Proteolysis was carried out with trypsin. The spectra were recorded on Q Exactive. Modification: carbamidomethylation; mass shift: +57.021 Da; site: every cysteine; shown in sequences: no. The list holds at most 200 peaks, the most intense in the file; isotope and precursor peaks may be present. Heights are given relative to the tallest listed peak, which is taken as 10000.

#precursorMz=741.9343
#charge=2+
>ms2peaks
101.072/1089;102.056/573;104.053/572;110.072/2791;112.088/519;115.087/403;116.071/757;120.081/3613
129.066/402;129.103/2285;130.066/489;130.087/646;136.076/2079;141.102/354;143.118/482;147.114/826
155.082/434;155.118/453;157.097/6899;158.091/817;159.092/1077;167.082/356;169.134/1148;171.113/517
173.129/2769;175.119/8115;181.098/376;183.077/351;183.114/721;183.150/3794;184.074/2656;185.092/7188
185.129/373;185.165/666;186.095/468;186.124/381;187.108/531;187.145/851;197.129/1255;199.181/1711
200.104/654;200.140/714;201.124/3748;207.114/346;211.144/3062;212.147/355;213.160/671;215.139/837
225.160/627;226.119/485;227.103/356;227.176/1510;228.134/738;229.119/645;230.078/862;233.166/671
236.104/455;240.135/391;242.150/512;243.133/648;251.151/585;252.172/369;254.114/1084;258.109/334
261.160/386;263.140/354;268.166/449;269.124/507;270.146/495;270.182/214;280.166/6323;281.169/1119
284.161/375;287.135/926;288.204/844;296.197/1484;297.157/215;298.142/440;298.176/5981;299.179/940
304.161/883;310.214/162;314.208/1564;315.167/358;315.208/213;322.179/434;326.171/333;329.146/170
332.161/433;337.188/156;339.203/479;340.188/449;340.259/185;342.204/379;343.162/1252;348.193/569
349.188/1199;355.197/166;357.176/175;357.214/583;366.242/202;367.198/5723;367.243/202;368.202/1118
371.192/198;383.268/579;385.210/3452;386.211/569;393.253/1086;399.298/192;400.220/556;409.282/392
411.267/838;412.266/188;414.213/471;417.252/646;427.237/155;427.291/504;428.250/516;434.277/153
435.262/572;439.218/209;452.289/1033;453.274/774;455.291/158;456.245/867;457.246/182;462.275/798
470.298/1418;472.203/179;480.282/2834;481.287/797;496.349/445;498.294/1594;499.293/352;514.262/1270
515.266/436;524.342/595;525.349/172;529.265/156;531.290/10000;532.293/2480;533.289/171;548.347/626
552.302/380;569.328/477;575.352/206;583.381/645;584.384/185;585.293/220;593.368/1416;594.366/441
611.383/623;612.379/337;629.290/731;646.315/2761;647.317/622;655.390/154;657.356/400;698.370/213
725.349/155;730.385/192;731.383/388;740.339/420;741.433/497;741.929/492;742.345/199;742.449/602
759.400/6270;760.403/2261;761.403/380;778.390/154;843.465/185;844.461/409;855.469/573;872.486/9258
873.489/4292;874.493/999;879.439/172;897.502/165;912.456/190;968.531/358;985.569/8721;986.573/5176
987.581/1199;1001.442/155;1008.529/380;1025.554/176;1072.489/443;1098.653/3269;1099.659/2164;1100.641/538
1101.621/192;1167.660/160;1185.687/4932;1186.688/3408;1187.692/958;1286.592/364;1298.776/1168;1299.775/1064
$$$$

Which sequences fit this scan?
SPLSLLIIDNIER, probability 0.99

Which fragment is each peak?
102.056 imm. E, 112.088 imm. R-NH3, 157.097 a2, 158.091 y1-NH3, 167.082 b2-H2O, 173.129 int. LS-CO, 175.119 y1, 183.114 int. LS-H2O, 183.150 int. PL-CO, 185.092 b2, 186.095 b2 iso1, 199.181 int. LL-CO, 200.140 int. NI-CO, 201.124 int. LS, 211.144 int. PL, 212.147 int. PL iso1, 215.139 int. IE-CO, 227.176 int. LL, 228.134 int. NI, 229.119 int. ID, 230.078 int. DN, 243.133 int. IE, 270.182 a3, 280.166 b3-H2O, 281.169 b3-H2O iso1, 287.135 y2-NH3, 296.197 int. LSL-H2O, 298.176 b3, 299.179 b3 iso1, 304.161 y2, 314.208 int. LSL, 315.208 int. LSL iso1, 340.259 int. LLI, 342.204 int. IID, 343.162 int. IDN, 357.176 int. NIE, 357.214 a4, 367.198 b4-H2O, 368.202 b4-H2O iso1, 385.210 b4, 386.211 b4 iso1, 400.220 y3-NH3, 417.252 y3, 427.291 int. LSLL, 455.291 int. LIID, 456.245 int. IIDN, 457.246 int. IIDN iso1, 470.298 a5, 472.203 int. DNIE, 480.282 b5-H2O, 481.287 b5-H2O iso1, 498.294 b5, 499.293 b5 iso1, 514.262 y4-NH3, 515.266 y4-NH3 iso1, 524.342 int. PLSLL, 525.349 int. PLSLL iso1, 531.290 y4, 532.293 y4 iso1, 583.381 a6, 584.384 a6 iso1, 593.368 b6-H2O, 594.366 b6-H2O iso1, 611.383 b6, 629.290 y5-NH3, 646.315 y5, 647.317 y5 iso1, 741.929 precursor^2, 759.400 y6, 760.403 y6 iso1, 761.403 y6 iso2, 855.469 y7-NH3, 872.486 y7, 873.489 y7 iso1, 874.493 y7 iso2, 968.531 y8-NH3, 985.569 y8, 986.573 y8 iso1, 987.581 y8 iso2, 1098.653 y9, 1099.659 y9 iso1, 1167.660 y10-H2O, 1185.687 y10, 1186.688 y10 iso1, 1187.692 y10 iso2, 1298.776 y11, 1299.775 y11 iso1

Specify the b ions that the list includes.
b2, b3, b4, b5 and b6.